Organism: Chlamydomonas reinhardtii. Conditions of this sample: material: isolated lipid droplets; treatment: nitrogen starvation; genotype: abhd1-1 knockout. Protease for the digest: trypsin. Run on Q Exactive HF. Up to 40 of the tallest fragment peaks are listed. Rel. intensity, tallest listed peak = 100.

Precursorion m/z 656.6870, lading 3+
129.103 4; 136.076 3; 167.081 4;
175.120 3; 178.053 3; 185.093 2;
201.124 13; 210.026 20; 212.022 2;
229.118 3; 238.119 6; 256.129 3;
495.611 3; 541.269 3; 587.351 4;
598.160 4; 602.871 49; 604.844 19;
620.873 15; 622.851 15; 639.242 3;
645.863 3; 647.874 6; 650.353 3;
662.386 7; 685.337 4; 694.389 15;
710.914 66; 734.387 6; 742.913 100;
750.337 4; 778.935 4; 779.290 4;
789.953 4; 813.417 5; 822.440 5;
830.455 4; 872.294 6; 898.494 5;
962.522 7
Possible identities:
1) DLPSAPPSLKEVM[Oxidation]AGIQAK	90%
Explained intensity: 53%
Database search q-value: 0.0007
From protein: Uncharacterized protein (CHLRE_12g537050v5, A8IVG9)
Protein positions: 45-63
Organism: Chlamydomonas reinhardtii
Peak labels: 129.103 y1-H2O, 201.124 a2, 229.118 b2, 238.119 int(PSA-H2O), 256.129 int(PSA), 587.351 y6, 645.863 y12(2+), 662.386 y13-CH4SO(2+), 694.389 y13(2+), 710.914 y14-CH4SO(2+), 734.387 y7, 742.913 y14(2+)